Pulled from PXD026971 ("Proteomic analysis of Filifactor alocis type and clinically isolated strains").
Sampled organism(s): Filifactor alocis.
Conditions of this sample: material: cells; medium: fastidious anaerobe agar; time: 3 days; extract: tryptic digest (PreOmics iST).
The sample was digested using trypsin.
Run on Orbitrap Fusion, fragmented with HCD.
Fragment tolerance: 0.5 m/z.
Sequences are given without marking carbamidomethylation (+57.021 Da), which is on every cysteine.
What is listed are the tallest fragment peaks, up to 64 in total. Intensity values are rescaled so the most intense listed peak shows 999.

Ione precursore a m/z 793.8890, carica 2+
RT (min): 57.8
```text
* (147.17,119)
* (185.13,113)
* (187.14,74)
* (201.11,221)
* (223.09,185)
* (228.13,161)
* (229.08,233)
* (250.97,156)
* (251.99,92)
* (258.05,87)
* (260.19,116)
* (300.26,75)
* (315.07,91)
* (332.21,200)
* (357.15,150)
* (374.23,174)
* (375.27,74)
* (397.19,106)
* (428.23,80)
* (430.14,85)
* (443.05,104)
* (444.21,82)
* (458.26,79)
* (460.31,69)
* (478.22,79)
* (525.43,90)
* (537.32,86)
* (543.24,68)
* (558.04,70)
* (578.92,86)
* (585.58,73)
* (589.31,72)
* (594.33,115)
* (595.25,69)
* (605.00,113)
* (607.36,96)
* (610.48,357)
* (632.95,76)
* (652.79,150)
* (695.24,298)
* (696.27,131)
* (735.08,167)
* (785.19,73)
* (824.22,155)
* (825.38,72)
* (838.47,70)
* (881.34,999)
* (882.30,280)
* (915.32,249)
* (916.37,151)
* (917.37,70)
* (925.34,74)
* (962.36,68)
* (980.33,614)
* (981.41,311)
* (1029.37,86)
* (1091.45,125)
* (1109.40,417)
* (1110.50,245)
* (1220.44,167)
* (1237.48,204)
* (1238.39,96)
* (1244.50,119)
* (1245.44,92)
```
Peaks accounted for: 223.09 (a2), 250.97 (b2), 260.19 (y2), 357.15 (y3-NH3), 374.23 (y3), 478.22 (b4), 537.32 (y4), 589.31 (b5-H2O), 594.33 (y5), 695.24 (y6), 696.27 (y6 iso1), 824.22 (y7), 825.38 (y7 iso1), 881.34 (y8), 882.30 (y8 iso1), 962.36 (y9-H2O), 980.33 (y9), 981.41 (y9 iso1), 1091.45 (y10-H2O), 1109.40 (y10), 1110.50 (y10 iso1), 1220.44 (y11-NH3), 1237.48 (y11), 1238.39 (y11 iso1)
Top candidate: YSVQEVGETGYNIK - 99%
Mods: none | Chemical formula: C70H107N17O25 | Precursor error: +0.7 ppm | Explained intensity: 54% | Cleavages seen: 11 of 13 | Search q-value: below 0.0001 | Observed mass: 1585.763 Da